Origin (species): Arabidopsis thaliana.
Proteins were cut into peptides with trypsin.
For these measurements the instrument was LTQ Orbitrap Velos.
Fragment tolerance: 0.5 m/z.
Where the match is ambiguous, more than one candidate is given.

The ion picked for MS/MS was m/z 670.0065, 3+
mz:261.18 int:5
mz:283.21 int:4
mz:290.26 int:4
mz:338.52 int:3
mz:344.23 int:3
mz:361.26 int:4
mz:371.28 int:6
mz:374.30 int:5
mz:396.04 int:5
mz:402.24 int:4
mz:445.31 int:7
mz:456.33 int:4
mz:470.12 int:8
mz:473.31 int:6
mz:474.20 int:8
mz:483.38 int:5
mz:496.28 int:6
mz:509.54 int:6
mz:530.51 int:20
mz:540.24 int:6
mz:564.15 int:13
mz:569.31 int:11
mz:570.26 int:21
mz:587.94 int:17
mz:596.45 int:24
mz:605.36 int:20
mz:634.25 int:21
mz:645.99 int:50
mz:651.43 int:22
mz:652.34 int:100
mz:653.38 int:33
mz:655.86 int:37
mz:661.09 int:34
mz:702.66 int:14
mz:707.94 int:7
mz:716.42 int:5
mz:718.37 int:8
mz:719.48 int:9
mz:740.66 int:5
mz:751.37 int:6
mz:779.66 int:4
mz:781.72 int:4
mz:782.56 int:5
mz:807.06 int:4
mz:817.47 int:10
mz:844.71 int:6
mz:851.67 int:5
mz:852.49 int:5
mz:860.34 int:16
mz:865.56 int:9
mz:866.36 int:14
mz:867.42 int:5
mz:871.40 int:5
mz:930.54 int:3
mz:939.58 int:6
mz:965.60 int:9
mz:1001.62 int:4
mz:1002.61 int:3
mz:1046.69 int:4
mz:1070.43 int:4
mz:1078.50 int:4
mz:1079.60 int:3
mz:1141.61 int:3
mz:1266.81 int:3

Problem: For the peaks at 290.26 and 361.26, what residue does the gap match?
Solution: The separation is 71.00, consistent with alanine (A) at residue mass 71.04.

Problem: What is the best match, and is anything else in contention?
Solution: M(ox)IDFQQVSLLVLDEADR
Confidence in the match: high, 99%
Next best: -

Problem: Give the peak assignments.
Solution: [(261.18, "b2"), (290.26, "y2"), (344.23, "y3-NH3"), (361.26, "y3"), (473.31, "y4-NH3"), (483.38, "b8^2"), (596.45, "b10^2"), (605.36, "y5"), (634.25, "b5-NH3"), (645.99, "b11^2"), (651.43, "b5"), (702.66, "b12^2"), (718.37, "y6"), (817.47, "y7"), (860.34, "b15^2 or b7-H2O"), (865.56, "y15-H2O^2"), (930.54, "y8"), (965.60, "b8"), (1078.50, "b9")]

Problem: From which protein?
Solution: DEAD-box ATP-dependent RNA helicase 40 (RH40, Q9SQV1), residues 576 to 592; it is shared, with other genes numbering 1.

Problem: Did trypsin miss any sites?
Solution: None were missed.

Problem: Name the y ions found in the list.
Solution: y2, y3, y5, y6, y7 and y8.